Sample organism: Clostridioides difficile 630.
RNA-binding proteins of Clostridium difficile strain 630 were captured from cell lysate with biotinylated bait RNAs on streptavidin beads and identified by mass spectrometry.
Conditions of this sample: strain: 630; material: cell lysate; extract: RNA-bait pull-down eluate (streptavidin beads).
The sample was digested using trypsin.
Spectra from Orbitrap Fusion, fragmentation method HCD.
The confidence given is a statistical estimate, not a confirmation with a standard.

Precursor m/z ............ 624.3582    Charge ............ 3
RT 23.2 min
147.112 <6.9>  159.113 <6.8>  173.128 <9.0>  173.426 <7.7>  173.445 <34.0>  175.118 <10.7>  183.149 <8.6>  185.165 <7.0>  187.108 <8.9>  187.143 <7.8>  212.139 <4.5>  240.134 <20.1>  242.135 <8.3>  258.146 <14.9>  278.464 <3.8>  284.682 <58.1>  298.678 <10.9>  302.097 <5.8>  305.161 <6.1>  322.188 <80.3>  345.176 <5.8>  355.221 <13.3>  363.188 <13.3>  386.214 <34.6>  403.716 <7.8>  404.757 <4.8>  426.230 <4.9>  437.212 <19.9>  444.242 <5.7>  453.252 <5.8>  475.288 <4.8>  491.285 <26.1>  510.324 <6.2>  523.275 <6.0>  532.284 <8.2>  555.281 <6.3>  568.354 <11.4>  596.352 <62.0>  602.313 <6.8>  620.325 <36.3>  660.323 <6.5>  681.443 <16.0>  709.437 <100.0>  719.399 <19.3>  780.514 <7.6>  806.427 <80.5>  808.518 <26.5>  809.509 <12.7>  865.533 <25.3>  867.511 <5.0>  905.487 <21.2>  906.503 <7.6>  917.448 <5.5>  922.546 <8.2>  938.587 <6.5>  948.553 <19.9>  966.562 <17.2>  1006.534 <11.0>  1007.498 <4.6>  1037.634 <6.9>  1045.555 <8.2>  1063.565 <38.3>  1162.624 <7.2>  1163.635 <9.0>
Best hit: TRQPILVGTVSVEKSEK (prob. 0.99)
Modified residues: none
Formula: C81H143N23O27
Calculated mass: 1870.0524 Da
Intensity explained: 66%
Measured neutral mass: 1870.053 Da
What each peak is: 147.112 y1; 159.113 int VS-CO; 187.108 int VS; 242.135 b4++; 258.146 y2-H2O; 298.678 b5++; 345.176 y3-H2O; 355.221 b6++; 363.188 y3; 386.214 b3; 403.716 y7++; 404.757 b7++; 444.242 y8-H2O++; 453.252 y8++; 491.285 y4; 523.275 y10-H2O++; 532.284 y10++; 568.354 a5; 596.352 b5; 602.313 y5-H2O; 620.325 y5; 681.443 a6; 709.437 b6; 719.399 y6; 780.514 a7; 806.427 y7; 808.518 b7; 865.533 b8; 905.487 y8; 948.553 b9-H2O; 966.562 b9; 1006.534 y9; 1045.555 y10-H2O; 1063.565 y10; 1162.624 y11; 1163.635 y11 isotope